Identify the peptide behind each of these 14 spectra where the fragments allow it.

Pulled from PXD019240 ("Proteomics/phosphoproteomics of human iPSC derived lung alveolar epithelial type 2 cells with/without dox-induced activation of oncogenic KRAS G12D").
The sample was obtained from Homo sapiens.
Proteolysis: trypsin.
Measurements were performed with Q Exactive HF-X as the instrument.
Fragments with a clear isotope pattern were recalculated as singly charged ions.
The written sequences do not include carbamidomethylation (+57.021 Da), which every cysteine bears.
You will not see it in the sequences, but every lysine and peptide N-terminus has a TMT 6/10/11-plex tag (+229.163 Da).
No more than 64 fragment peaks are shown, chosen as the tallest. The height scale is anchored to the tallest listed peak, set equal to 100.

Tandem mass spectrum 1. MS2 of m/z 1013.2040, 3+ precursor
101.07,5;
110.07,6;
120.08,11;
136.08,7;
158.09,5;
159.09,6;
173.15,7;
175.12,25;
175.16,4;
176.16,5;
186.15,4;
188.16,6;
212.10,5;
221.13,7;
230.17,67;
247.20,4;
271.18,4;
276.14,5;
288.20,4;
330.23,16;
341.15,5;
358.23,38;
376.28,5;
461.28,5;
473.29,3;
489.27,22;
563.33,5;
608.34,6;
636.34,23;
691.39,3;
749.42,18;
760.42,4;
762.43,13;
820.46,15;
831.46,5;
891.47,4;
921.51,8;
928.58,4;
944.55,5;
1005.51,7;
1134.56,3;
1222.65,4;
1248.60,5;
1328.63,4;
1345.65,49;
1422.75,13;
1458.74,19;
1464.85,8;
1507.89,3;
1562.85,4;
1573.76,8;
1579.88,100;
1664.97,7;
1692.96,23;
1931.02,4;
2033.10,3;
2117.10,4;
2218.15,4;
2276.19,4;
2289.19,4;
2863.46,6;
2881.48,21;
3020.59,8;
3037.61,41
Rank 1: QMFLATWKDIPNENEAQFQIR
Est. probability: 0.99
Also possible: nothing close
Modifications: only the fixed ones
Molecular formula: C132[13C]8H215N33[15N]2O38S
Bond coverage: 19 of 20
Source protein: AP-1 complex subunit beta-1 (AP1B1, Q10567)
Peak labels:
101.07 imm Q
120.08 imm F
158.09 y1-NH3
159.09 imm W
175.12 y1
212.10 int(PN)
230.17 whole tag
271.18 y2-NH3
276.14 int(QF)
288.20 y2
330.23 a1
341.15 int(PNE)
358.23 b1
461.28 a2
473.29 int(KD)
489.27 b2
563.33 y4
608.34 a3
636.34 b3
691.39 y5
749.42 b4
760.42 int(TWKD)
762.43 y6
820.46 b5
891.47 y7
921.51 b6
1005.51 y8
1134.56 y9
1248.60 y10
1328.63 y11-NH3
1345.65 y11
1458.74 y12
1464.85 b8
1562.85 b9-NH3
1573.76 y13
1579.88 b9
1664.97 a10
1692.96 b10
1931.02 y14
2033.10 b13
2117.10 y15
2218.15 y16
2276.19 b15
2289.19 y17
3037.61 p

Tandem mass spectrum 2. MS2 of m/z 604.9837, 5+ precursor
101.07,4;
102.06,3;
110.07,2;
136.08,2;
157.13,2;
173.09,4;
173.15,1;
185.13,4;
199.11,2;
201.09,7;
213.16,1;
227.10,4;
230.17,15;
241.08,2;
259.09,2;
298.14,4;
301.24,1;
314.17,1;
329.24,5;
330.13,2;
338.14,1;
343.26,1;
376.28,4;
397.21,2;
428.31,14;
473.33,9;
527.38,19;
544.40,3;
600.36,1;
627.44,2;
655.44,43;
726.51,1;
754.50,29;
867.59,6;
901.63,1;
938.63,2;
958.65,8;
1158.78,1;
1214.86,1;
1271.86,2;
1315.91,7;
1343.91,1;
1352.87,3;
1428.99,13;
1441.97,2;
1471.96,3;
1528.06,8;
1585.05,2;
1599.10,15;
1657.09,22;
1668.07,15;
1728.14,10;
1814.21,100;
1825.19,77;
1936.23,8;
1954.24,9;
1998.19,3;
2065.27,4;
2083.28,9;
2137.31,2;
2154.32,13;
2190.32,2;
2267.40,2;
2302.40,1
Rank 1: VVVQVLAEEPEAVLKGAKPK
Est. probability: 0.99
Also possible: nothing close
Modifications: only the fixed ones
Molecular formula: C128[13C]16H246N28[15N]4O36
Bond coverage: 18 of 19
Source protein: Fatty acid synthase (FASN, P49327)
Peak labels:
101.07 imm Q
102.06 imm E
157.13 int(LA-CO)
173.09 int(AE-CO)
185.13 int(LA)
199.11 int(EP-CO)
201.09 int(AE)
213.16 int(VL)
227.10 int(EP)
230.17 whole tag
241.08 int(EE-H2O)
259.09 int(EE)
298.14 int(PEA)
301.24 a1
314.17 int(LAE)
329.24 b1
330.13 int(AEE)
376.28 y1
397.21 int(PEAV)
428.31 b2
473.33 y2
527.38 b3
627.44 a4
655.44 b4
726.51 a5
754.50 b5
867.59 b6
901.63 y4
938.63 b7
958.65 y5
1315.91 y6
1428.99 y7
1528.06 y8
1599.10 y9
1728.14 y10
1825.19 y11
1936.23 y12-H2O
1954.24 y12
2065.27 y13-H2O
2083.28 y13
2137.31 y14-NH3
2154.32 y14
2267.40 y15

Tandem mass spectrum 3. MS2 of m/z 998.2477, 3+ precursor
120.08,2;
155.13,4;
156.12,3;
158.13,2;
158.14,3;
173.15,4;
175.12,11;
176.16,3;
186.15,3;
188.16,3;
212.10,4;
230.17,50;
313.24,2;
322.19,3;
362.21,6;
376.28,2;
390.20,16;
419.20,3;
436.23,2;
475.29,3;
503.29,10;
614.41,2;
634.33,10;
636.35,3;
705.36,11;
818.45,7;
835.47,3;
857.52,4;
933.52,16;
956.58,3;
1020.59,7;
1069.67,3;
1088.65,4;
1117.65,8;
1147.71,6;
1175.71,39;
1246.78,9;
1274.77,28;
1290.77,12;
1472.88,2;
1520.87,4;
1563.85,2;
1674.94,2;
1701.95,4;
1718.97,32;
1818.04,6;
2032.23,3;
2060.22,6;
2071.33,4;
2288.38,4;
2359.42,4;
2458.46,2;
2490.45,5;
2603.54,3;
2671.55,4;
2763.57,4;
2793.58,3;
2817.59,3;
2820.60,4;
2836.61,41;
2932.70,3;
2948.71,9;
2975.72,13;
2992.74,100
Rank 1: CLMALKVPTTEKPTVTVNFR
Est. probability: 0.99
Also possible: nothing close
Modifications: only the fixed ones
Molecular formula: C126[13C]12H233N30[15N]3O35S2
Bond coverage: 15 of 19
Source protein: Eukaryotic translation initiation factor 4 gamma 1 (EIF4G1, Q04637)
Peak labels:
120.08 imm F
175.12 y1
230.17 whole tag
322.19 y2
362.21 a1
390.20 b1
419.20 y3-NH3
436.23 y3
475.29 a2
503.29 b2
634.33 b3
636.35 y5
705.36 b4
818.45 b5
933.52 y8
1147.71 a6
1175.71 b6
1246.78 a7
1274.77 b7
1290.77 y9
1472.88 b9
1520.87 y11
1701.95 y13-NH3
1718.97 y13
1818.04 y14
2032.23 a12
2060.22 b12
2288.38 y16
2359.42 y17
2458.46 b16
2490.45 y18
2603.54 y19
2671.55 b18
2992.74 p

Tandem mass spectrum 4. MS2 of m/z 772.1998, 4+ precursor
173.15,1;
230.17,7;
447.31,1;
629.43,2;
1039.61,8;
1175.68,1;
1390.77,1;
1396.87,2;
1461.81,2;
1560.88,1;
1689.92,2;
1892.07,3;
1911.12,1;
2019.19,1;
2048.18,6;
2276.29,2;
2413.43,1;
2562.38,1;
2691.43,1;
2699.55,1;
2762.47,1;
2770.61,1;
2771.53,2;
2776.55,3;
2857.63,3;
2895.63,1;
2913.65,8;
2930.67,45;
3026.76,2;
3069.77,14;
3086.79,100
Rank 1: SASQAGSKSQAVEKPPSEKPR
Est. probability: 0.90
Also possible: nothing close
Modifications: only the fixed ones
Molecular formula: C122[13C]16H233N33[15N]4O41
Bond coverage: 7 of 20
Source protein: Centromere protein V (CENPV, Q7Z7K6)
Peak labels:
230.17 whole tag
629.43 y3
1039.61 y7
1175.68 b8
1390.77 b10
1396.87 y8
1461.81 b11
1560.88 b12
1689.92 b13
1911.12 y13

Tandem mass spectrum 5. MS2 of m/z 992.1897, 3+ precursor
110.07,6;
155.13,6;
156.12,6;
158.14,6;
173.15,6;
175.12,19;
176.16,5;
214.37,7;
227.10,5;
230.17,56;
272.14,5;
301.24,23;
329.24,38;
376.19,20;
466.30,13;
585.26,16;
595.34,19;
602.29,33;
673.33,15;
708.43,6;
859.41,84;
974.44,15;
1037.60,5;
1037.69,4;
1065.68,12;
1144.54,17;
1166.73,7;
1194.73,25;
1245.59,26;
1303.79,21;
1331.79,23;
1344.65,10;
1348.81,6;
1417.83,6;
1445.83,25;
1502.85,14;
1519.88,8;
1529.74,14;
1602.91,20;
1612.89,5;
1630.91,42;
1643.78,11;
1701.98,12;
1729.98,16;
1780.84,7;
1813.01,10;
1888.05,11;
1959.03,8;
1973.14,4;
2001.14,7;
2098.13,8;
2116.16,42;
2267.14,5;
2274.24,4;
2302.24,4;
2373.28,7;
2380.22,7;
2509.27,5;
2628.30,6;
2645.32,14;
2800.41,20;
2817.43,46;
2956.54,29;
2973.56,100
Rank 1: VHELKEHNGQVTGIDWAPESNR
Est. probability: 0.99
Also possible: nothing close
Modifications: only the fixed ones
Molecular formula: C124[13C]8H206N36[15N]2O40
Bond coverage: 19 of 21
Source protein: Actin-related protein 2/3 complex subunit 1B (ARPC1B, O15143)
Peak labels:
110.07 imm H
175.12 y1
227.10 int(PE)
230.17 whole tag
272.14 y2-NH3
301.24 a1
329.24 b1
376.19 y3
466.30 b2
585.26 y5-NH3
595.34 b3
602.29 y5
673.33 y6
708.43 b4
859.41 y7
974.44 y8
1037.69 a5
1065.68 b5
1144.54 y10
1166.73 a6
1194.73 b6
1245.59 y11
1303.79 a7
1331.79 b7
1344.65 y12
1417.83 a8
1445.83 b8
1502.85 b9
1529.74 y14
1602.91 a10
1612.89 b10-H2O
1630.91 b10
1643.78 y15
1701.98 a11
1729.98 b11
1780.84 y16
1813.01 b12-H2O
1888.05 b13
1973.14 a14
2001.14 b14
2098.13 b15-H2O
2116.16 b15
2267.14 y18
2274.24 a16
2302.24 b16
2373.28 b17
2380.22 y19
2509.27 y20
2628.30 y21-H2O

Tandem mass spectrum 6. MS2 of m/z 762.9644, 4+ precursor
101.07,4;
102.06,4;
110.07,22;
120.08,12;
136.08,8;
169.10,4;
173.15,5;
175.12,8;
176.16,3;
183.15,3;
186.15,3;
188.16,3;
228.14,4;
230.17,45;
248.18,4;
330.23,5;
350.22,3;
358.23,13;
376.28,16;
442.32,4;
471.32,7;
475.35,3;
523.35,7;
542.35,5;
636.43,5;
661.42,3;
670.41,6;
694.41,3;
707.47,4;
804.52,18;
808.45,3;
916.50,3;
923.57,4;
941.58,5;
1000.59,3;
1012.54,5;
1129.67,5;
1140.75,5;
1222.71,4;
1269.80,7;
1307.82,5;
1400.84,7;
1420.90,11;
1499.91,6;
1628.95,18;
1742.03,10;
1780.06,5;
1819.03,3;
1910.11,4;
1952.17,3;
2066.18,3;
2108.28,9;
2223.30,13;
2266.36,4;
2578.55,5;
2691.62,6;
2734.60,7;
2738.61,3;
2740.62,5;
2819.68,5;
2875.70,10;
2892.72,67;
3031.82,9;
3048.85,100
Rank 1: QLAQIKEMVELPLRHPALFK
Est. probability: 0.99
Also possible: nothing close
Modifications: only the fixed ones
Molecular formula: C133[13C]12H241N32[15N]3O33S
Bond coverage: 18 of 19
Source protein: Transitional endoplasmic reticulum ATPase (VCP, P55072)
Peak labels:
101.07 imm Q
102.06 imm E
110.07 imm H
120.08 imm F
230.17 whole tag
330.23 a1
358.23 b1
376.28 y1
471.32 b2
523.35 y2
542.35 b3
636.43 y3
670.41 b4
707.47 y4
804.52 y5
941.58 y6
1140.75 b6
1269.80 b7
1307.82 y9
1400.84 b8
1420.90 y10
1499.91 b9
1628.95 b10
1742.03 b11
1780.06 y13
1952.17 b13
2108.28 b14
2266.36 y15
2578.55 y18
2691.62 y19
3048.85 p

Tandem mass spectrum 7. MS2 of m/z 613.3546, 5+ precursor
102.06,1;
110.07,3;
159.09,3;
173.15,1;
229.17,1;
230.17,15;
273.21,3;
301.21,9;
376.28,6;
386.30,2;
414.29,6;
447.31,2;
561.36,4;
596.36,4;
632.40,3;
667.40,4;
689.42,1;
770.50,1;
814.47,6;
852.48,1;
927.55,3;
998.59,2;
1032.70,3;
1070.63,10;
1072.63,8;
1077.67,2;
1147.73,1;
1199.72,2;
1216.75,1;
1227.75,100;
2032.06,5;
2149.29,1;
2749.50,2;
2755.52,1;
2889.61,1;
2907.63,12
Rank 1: IKEGSSRPVWSDDDWLKK
Est. probability: 0.60
Also possible: nothing close
Peak labels:
102.06 imm E
159.09 imm W
230.17 whole tag
376.28 y1
1032.70 y4
1147.73 y5
1199.72 b7-NH3
1216.75 b7

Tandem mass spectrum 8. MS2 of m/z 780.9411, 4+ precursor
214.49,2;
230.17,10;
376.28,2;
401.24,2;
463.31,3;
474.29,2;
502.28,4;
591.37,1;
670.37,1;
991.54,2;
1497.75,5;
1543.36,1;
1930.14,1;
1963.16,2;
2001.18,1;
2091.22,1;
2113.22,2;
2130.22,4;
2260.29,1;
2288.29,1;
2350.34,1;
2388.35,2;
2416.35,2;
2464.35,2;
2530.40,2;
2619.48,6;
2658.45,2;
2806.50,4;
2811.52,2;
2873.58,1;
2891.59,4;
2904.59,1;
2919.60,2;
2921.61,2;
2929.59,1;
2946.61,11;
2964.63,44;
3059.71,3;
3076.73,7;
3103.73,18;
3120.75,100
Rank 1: GNTPATGTTQGKKAEGTQNQSK
Est. probability: 0.99
Also possible: nothing close
Modifications: only the fixed ones
Molecular formula: C120[13C]16H230N34[15N]4O44
Bond coverage: 14 of 21
Source protein: Ribosome-binding protein 1 (RRBP1, Q9P2E9)
Peak labels:
230.17 whole tag
376.28 y1
401.24 b2
463.31 y2
474.29 a3
502.28 b3
591.37 y3
670.37 b5
991.54 y7
1930.14 b13
1963.16 y12
2001.18 b14
2091.22 y13
2130.22 b15
2260.29 a17
2288.29 b17
2350.34 y16
2388.35 a18
2416.35 b18
2530.40 b19
2619.48 y19
2658.45 b20
3120.75 p

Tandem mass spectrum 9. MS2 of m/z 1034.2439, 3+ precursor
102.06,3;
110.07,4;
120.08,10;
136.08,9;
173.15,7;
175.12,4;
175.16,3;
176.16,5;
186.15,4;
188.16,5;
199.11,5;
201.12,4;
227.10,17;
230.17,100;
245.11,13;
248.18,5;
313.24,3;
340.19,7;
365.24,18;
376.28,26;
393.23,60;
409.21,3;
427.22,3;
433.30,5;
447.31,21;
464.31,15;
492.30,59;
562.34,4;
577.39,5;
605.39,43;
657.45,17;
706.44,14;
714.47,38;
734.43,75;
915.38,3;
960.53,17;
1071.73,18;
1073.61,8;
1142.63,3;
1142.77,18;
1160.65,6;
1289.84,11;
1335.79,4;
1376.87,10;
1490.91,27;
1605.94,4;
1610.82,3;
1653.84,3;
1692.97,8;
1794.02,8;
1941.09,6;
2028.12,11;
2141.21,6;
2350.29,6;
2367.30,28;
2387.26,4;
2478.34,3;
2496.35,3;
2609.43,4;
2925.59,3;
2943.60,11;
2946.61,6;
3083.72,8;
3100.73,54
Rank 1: YVLEPEISFTSDNSFAKGPIAK
Est. probability: 0.99
Also possible: nothing close
Modifications: only the fixed ones
Molecular formula: C135[13C]12H229N28[15N]3O41
Bond coverage: 19 of 21
Source protein: UDP-glucose:glycoprotein glucosyltransferase 1 (UGGT1, Q9NYU2)
Peak labels:
102.06 imm E
120.08 imm F
136.08 imm Y
199.11 int(EP-CO)
201.12 int(IS)
227.10 int(EP)
230.17 whole tag
340.19 int(LEP)
365.24 a1
376.28 y1
393.23 b1
427.22 int(PEIS)
447.31 y2
464.31 a2
492.30 b2
577.39 a3
605.39 b3
657.45 y4
706.44 a4
714.47 y5
734.43 b4
960.53 b6
1071.73 y6
1073.61 b7
1142.63 b8-H2O
1142.77 y7
1160.65 b8
1289.84 y8
1376.87 y9
1490.91 y10
1605.94 y11
1610.82 b12
1692.97 y12
1794.02 y13
1941.09 y14
2028.12 y15
2141.21 y16
2350.29 y18-NH3
2367.30 y18
2387.26 b17
2478.34 y19-H2O
2496.35 y19
2609.43 y20
3100.73 p

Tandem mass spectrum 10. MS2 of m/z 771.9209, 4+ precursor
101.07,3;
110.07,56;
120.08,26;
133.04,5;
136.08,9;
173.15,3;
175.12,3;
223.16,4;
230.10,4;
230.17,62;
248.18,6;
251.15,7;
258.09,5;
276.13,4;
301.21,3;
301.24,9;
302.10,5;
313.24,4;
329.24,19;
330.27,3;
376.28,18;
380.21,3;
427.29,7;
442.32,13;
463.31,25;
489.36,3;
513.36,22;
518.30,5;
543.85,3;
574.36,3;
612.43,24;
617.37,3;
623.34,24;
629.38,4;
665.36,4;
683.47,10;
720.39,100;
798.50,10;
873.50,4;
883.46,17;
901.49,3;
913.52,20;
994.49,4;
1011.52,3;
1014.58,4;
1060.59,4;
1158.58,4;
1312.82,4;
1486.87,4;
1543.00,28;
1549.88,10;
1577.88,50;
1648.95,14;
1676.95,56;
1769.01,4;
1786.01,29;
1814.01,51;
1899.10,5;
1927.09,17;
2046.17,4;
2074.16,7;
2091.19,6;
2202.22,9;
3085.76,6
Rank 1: VIAVADDFCKVHLFQYPCSK
Est. probability: 0.99
Also possible: nothing close
Modifications: only the fixed ones
Molecular formula: C133[13C]12H225N30[15N]3O36S2
Bond coverage: 18 of 19
Source protein: Echinoderm microtubule-associated protein-like 4 (EML4, Q9HC35)
Peak labels:
101.07 imm Q
110.07 imm H
120.08 imm F
133.04 imm C(cam)
136.08 imm Y
223.16 y2-H2O++
230.10 int(PC-CO)
230.17 whole tag
251.15 int(HL)
258.09 int(PC)
276.13 int(FQ)
301.24 a1
302.10 int(ADD)
329.24 b1
376.28 y1
442.32 b2
463.31 y2
513.36 b3
518.30 int(CK)
612.43 b4
617.37 int(CKV)
623.34 y3
665.36 int(FCK)
683.47 b5
720.39 y4
798.50 b6
883.46 y5
913.52 b7
994.49 y6-NH3
1011.52 y6
1060.59 b8
1158.58 y7
1549.88 a10
1577.88 b10
1648.95 a11
1676.95 b11
1786.01 a12
1814.01 b12
1899.10 a13
1927.09 b13
2046.17 a14
2074.16 b14
2202.22 b15

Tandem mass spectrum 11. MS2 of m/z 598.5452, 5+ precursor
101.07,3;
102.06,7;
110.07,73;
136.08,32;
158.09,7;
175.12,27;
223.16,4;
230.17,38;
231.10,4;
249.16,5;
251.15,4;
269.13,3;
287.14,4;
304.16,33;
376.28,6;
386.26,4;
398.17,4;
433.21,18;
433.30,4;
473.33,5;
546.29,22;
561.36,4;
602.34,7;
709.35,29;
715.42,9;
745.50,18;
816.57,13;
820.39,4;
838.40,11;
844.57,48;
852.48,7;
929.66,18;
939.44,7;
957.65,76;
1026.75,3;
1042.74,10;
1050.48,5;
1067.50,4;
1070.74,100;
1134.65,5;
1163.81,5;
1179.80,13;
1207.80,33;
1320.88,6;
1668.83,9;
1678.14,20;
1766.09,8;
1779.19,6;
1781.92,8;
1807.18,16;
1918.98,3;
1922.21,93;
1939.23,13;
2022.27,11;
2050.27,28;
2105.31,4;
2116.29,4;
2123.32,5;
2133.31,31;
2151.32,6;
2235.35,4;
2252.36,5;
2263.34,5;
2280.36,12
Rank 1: GTKVILHLKEDQTEYLEER
Est. probability: 0.99
Also possible: nothing close
Modifications: only the fixed ones
Molecular formula: C125[13C]12H225N30[15N]3O40
Bond coverage: 16 of 18
Peak labels:
101.07 imm Q
102.06 imm E
110.07 imm H
136.08 imm Y
158.09 y1-NH3
175.12 y1
223.16 int(LH-CO)
230.17 whole tag
231.10 int(TE)
251.15 int(LH)
287.14 y2-NH3
304.16 y2
433.21 y3
546.29 y4
602.34 int(KED)
709.35 y5
715.42 int(LKED)
745.50 b3
816.57 a4
820.39 y6-H2O
838.40 y6
844.57 b4
929.66 a5
939.44 y7
957.65 b5
1042.74 a6
1050.48 y8-NH3
1067.50 y8
1070.74 b6
1179.80 a7
1207.80 b7
1320.88 b8
1668.83 y11
1678.14 b9
1779.19 a10
1781.92 y12
1807.18 b10
1918.98 y13
1922.21 b11
2022.27 a12
2050.27 b12
2123.32 a13
2133.31 b13-H2O
2151.32 b13
2252.36 a14
2263.34 b14-NH3
2280.36 b14

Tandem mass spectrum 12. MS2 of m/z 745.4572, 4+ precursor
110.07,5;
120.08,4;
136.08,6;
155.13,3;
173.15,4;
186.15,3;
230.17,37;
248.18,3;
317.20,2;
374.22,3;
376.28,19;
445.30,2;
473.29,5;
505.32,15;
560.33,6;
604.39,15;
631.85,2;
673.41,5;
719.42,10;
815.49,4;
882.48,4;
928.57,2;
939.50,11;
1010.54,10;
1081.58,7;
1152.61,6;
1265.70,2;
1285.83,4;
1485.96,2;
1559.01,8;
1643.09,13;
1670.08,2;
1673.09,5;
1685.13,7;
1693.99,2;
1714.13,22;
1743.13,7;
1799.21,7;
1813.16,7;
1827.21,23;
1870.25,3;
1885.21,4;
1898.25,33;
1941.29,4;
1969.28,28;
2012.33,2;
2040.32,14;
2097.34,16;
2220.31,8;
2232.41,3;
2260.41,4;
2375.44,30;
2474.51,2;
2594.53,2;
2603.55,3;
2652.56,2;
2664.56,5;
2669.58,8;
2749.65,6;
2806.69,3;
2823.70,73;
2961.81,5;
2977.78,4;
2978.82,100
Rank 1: SGVSLAALKKALAAAGYDVEK
Est. probability: 0.99
Also possible: nothing close
Modifications: only the fixed ones
Molecular formula: C124[13C]16H236N28[15N]4O37
Bond coverage: 19 of 20
Peak labels:
136.08 imm Y
230.17 whole tag
317.20 b1
374.22 b2
376.28 y1
445.30 a3
473.29 b3
505.32 y2
560.33 b4
604.39 y3
673.41 b5
719.42 y4
815.49 b7
882.48 y5
928.57 b8
939.50 y6
1010.54 y7
1081.58 y8
1152.61 y9
1265.70 y10
1285.83 b9
1643.09 b10
1693.99 y12
1714.13 b11
1799.21 a12
1827.21 b12
1870.25 a13
1898.25 b13
1941.29 a14
1969.28 b14
2012.33 a15
2040.32 b15
2097.34 b16
2232.41 a17
2260.41 b17
2375.44 b18
2474.51 b19
2603.55 b20
2978.82 p

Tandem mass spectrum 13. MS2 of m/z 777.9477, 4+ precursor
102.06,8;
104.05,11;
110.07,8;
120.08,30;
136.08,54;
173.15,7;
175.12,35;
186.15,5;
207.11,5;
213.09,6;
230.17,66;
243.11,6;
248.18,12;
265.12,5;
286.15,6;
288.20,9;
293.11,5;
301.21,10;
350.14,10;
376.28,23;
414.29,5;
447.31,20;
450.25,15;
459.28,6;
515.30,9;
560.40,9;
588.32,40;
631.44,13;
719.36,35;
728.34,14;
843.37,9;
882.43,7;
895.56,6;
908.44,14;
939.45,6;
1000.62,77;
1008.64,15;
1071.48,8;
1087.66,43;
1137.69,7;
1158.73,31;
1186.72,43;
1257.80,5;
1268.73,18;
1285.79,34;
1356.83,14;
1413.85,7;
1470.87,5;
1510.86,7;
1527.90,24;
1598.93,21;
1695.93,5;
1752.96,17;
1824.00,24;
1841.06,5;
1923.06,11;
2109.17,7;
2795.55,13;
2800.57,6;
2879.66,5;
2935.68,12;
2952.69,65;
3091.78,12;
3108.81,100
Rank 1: AIKNDSVVAGGGAIEMELSKYLR
Est. probability: 0.99
Also possible: nothing close
Modifications: only the fixed ones
Molecular formula: C129[13C]12H237N32[15N]3O40S
Bond coverage: 17 of 22
Source protein: T-complex protein 1 subunit eta (CCT7, Q99832)
Peak labels:
102.06 imm E
104.05 imm M
136.08 imm Y
175.12 y1
230.17 whole tag
243.11 int(AGGG)
288.20 y2
301.21 b1
414.29 b2
895.56 y5
1000.62 b5
1008.64 y6
1087.66 b6
1137.69 y7
1158.73 a7
1186.72 b7
1257.80 a8
1268.73 y8
1285.79 b8
1356.83 b9
1413.85 b10
1470.87 b11
1510.86 y10
1527.90 b12
1598.93 b13
1695.93 y13
1752.96 y14
1824.00 y15
1841.06 b15
1923.06 y16
2109.17 y18

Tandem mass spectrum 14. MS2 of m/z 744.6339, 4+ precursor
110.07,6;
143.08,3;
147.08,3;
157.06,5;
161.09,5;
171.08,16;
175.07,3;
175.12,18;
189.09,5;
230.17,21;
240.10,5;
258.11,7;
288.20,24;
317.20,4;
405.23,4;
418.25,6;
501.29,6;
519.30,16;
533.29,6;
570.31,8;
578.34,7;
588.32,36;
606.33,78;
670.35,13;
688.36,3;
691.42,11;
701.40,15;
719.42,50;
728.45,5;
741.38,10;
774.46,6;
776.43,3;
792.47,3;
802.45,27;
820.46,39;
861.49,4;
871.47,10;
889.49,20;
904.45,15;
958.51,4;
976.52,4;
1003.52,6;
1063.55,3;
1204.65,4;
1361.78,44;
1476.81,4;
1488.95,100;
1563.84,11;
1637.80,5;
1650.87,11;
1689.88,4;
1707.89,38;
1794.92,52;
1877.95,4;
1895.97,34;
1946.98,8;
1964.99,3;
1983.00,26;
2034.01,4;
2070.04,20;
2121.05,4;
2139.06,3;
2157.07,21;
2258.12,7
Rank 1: STTSLTSSSTSGSSDKVYAHQMVR
Est. probability: 0.99
Also possible: nothing close
Modifications: only the fixed ones
Molecular formula: C118[13C]8H209N33[15N]2O45S
Bond coverage: 13 of 23
Source protein: DNA mismatch repair protein Mlh1 (MLH1, P40692)
Peak labels:
110.07 imm H
147.08 int(SS-CO)
157.06 int(SS-H2O)
161.09 int(TS-CO)
171.08 int(TS-H2O)
175.07 int(SS)
175.12 y1
189.09 int(TS)
230.17 whole tag
317.20 b1
405.23 y3
418.25 b2
501.29 b3-H2O
519.30 b3
533.29 y4
578.34 a4
588.32 b4-H2O
606.33 b4
670.35 y5
691.42 a5
701.40 b5-H2O
719.42 b5
741.38 y6
792.47 a6
802.45 b6-H2O
820.46 b6
889.49 b7-H2O
904.45 y7
976.52 b8-H2O
1003.52 y8
1063.55 b9-H2O
1689.88 y13-NH3
1877.95 y15-NH3
1964.99 y16-NH3
2139.06 y18-NH3